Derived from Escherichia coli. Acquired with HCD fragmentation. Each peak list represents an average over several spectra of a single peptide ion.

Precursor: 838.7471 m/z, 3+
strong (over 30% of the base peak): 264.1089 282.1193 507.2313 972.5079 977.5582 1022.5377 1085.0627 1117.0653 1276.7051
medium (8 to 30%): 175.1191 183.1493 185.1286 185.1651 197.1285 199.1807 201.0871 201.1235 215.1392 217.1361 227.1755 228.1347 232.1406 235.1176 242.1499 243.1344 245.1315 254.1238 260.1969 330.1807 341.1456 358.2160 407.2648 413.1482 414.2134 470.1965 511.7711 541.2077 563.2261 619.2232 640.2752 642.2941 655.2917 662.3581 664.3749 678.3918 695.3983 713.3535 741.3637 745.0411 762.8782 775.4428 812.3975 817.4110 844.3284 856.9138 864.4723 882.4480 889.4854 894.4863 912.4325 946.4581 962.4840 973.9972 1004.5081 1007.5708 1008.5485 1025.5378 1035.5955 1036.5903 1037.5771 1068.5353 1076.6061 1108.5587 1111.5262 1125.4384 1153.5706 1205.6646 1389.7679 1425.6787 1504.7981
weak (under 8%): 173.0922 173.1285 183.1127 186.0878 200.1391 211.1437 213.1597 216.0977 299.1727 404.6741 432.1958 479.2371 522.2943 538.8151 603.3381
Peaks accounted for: 254.1238: b6++ | 260.1969: y2 | 264.1089: b3-H2O | 282.1193: b3 | 404.6741: b9++ | 407.2648: y3 | 470.1965: b10++ | 479.2371: a6 | 507.2313: b6 | 522.2943: y4 | 538.8151: y8++ | 563.2261: b12++ | 603.3381: y9++ | 619.2232: internal-PM[Oxidation]GMAD | 655.2917: b14++ | 678.3918: y5 | 695.3983: y11++ | 745.0411: y20+++ | 817.4110: precursor-CH4SO+++ | 864.4723: y6 | 882.4480: y15++ | 972.5079: y17-CH4SO++ | 977.5582: y7 | 1004.5081: y17++ | 1068.5353: y19++ | 1085.0627: y20-CH4SO++ | 1108.5587: y20-NH3++ | 1117.0653: y20++ | 1125.4384: b12 | 1205.6646: y9 | 1276.7051: y10 | 1504.7981: y12
Rank 1: SGHPGAPM[Oxidation]GMADIAEVLWRDFLK, probability 85% / SGHPGAPMGM[Oxidation]ADIAEVLWRDFLK, probability 10%
These differ only in where the modification sits.
Calculated monoisotopic mass: 2513.2195 Da | Explained intensity: 45% | Backbone bonds with an ion: 17 of 22 | Residues whose order the peaks leave open: S1-H3, G5-A6, P7-M8, L22-K23